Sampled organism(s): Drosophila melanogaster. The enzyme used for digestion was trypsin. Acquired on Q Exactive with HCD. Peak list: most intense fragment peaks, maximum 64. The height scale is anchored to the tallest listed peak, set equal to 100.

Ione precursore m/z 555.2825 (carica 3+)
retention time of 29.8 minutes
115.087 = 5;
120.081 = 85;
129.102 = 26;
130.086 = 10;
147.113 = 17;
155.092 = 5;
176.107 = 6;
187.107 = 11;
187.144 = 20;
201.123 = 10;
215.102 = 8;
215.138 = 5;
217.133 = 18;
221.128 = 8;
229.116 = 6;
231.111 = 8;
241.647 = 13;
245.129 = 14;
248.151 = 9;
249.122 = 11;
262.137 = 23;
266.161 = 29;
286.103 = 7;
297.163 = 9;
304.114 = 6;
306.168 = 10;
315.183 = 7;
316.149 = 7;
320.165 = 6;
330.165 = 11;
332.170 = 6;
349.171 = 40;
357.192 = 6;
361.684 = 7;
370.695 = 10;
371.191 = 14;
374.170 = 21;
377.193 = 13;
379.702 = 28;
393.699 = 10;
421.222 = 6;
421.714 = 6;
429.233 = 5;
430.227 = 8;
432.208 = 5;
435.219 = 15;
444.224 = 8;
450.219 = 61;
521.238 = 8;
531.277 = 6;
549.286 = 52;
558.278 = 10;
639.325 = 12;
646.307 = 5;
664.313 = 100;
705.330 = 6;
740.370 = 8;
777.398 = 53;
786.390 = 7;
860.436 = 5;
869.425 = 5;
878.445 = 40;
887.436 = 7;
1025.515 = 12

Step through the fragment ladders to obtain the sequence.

The precursor at m/z 555.2825 with charge 3+ has a neutral mass of 1662.826 Da.

y ladder as read from the C-terminus, with water plus a proton (19.018) as the base:
y1 147.113: +128.095 = K
y2 262.137: +115.024 = D
y3 349.171: +87.034 = S
y4 450.219: +101.048 = T
y5 549.286: +99.067 = V
y6 664.313: +115.027 = D
y7 777.398: +113.085 = L/I
y8 878.445: +101.047 = T
y9 1025.515: +147.070 = F
Subtracting the last y ion from MH+: 638.32 = an unresolved gap

b-ion series, N-terminus onward, starting at 1.007 (a proton):
b2 266.161: +265.154 = a gap that may be H + K (this step gives no order)
b? 639.325: +373.164 = an unresolved gap
b? 786.390: +147.065 = F
b? 887.436: +101.046 = T

The steps fix [265.154 Da][373.164 Da]FTLDVTSDK, where a mass stands for residues that they leave open. L is written for L/I.

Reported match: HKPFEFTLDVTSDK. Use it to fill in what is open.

265.154: HK, 265.154 by calculation
373.164: PFE, 373.164 by calculation
Whole peptide: calculated 1662.825 Da, measured 1662.826.

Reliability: 99%
Assigned peaks:
- imm F, 120.08
- y(1)-H2O, 129.10
- y(1)-NH3, 130.09
- y(1), 147.11
- int(DV-CO), 187.11
- int(TL-CO), 187.14
- int(VT), 201.12
- int(DV), 215.10
- int(TL), 215.14
- int(PF-CO), 217.13
- int(FT-CO), 221.13
- int(LD), 229.12
- int(FT-H2O), 231.11
- int(PF), 245.13
- b(2)-H2O, 248.15
- int(FT), 249.12
- y(2), 262.14
- b(2), 266.16
- int(TSD-H2O), 286.10
- int(TSD), 304.11
- int(DVT), 316.15
- b(5)^2, 320.17
- int(TLD), 330.17
- y(3), 349.17
- int(PFE), 374.17
- b(6)^2, 393.70
- int(TLDV), 429.23
- y(4)-H2O, 432.21
- b(7)-H2O^2, 435.22
- b(7)^2, 444.22
- y(4), 450.22
- int(PFEF), 521.24
- y(5)-H2O, 531.28
- y(5), 549.29
- b(9)^2, 558.28
- b(5), 639.33
- y(6)-H2O, 646.31
- y(6), 664.31
- y(7), 777.40
- b(6), 786.39
- y(8)-H2O, 860.44
- b(7)-H2O, 869.43
- y(8), 878.45
- b(7), 887.44
- y(9), 1025.52